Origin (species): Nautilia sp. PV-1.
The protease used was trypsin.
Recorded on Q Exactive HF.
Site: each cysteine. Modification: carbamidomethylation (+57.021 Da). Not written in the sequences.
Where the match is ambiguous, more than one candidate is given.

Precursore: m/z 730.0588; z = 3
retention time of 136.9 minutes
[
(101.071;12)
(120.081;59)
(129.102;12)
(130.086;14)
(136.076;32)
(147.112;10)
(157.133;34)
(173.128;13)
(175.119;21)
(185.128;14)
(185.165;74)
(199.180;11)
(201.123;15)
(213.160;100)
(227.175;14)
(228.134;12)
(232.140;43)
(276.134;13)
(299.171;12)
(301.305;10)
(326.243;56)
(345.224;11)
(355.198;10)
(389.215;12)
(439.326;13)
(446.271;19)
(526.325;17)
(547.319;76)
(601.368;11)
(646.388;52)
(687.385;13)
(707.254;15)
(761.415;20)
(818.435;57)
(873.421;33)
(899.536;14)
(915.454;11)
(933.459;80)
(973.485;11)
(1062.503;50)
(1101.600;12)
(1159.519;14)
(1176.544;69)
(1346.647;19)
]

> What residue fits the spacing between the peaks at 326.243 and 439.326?
Difference 113.083, in line with leucine or isoleucine (L/I) (residue mass 113.084).

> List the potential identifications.
IVIIAGFQGINEN[Deamidated]GDVTTLGR
Confidence: secure
Competing matches: none

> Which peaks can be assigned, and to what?
101.071 immonium Q, 120.081 immonium F, 157.133 int(IA-28), 173.128 int(VT-28), 175.119 y1, 185.128 int(IA), 185.165 a2, 199.180 int(II-28), 201.123 int(VT), 213.160 b2, 227.175 int(II), 228.134 int(IN), 232.140 y2, 276.134 int(FQ), 299.171 int(QGI), 326.243 b3, 345.224 y3, 389.215 int(IAGF), 439.326 b4, 446.271 y4, 547.319 y5, 646.388 y6, 761.415 y7, 818.435 y8, 899.536 b9, 915.454 y9-18, 933.459 y9, 1062.503 y10, 1159.519 y11-17, 1176.544 y11, 1346.647 y13

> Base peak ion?
The ion at m/z 213.160 is b2, corresponding to the first 2 residues (IV), charge 1+.

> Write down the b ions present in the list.
b2, b3, b4 and b9.